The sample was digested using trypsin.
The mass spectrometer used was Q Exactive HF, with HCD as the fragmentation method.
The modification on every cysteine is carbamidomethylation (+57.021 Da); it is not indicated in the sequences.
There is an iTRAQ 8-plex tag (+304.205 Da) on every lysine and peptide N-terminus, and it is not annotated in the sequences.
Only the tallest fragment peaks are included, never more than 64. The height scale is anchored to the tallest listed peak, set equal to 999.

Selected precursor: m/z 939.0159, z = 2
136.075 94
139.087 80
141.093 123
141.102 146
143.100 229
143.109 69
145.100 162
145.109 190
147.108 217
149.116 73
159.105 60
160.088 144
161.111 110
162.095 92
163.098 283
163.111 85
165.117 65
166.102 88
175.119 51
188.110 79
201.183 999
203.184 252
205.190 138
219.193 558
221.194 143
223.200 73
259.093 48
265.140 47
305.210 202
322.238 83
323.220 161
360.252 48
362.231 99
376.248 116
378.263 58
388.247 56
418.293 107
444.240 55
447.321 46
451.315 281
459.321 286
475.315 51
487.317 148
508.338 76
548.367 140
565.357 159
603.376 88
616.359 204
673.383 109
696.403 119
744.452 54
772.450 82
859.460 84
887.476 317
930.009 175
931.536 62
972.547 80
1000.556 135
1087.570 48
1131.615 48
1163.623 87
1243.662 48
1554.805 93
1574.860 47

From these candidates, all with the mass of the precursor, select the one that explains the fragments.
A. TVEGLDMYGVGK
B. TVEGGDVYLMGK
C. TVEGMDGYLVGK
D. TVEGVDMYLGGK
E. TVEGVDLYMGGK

Answer: E

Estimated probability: 99%
Fragment ions:
Imm-Y	136.075
whole tag	305.210
a1	378.263
y1	451.315
b2-H2O	487.317
y2	508.338
y3	565.357
b3-H2O	616.359
b4-H2O	673.383
y4	696.403
b5-H2O	772.450
y5	859.460
b6-H2O	887.476
prec-H2O^2	930.009
y6	972.547
b7-H2O	1000.556
y7	1087.570
b8-H2O	1163.623
y9	1243.662